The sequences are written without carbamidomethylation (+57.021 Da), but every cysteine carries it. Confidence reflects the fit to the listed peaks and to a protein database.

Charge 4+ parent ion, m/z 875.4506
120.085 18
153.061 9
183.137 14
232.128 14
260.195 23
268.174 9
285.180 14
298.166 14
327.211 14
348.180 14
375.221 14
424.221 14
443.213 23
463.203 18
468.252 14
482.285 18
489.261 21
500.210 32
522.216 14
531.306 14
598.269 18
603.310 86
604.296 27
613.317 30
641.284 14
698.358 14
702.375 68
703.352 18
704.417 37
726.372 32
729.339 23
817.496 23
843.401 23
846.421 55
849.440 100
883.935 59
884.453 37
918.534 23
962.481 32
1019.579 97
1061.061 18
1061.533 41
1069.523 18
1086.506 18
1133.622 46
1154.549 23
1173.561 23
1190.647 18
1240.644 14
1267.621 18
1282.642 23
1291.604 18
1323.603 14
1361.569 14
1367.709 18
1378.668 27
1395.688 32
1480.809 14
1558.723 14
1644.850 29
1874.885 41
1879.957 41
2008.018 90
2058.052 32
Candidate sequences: {"SFQHLLQTLNRPDSELQLSTGNGLFVNNDLK": "99%"}
Mods: none | Chemical formula: C153H244N44O50 | Mass error: -4.9 ppm | Bonds covered: 17 of 30 | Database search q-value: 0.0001 | Neutral mass: 3497.773 Da | Order not shown by the fragments: S1-H4, Q7-E15, S19-T20, L30-K31
Peaks accounted for:
ion	m/z
y2	260.195
y3	375.221
y4	489.261
b4	500.210
y5	603.310
b5	613.317
y6	702.375
b6	726.372
b23^3	846.421
y7	849.440
b15^2	883.935
y9	1019.579
b18^2	1061.061
y10	1133.622
y11-17	1173.561
y11	1190.647
b22^2	1240.644
y13	1378.668
b16	1879.957
b17	2008.018

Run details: The protein sample was treated with trypsin for digestion.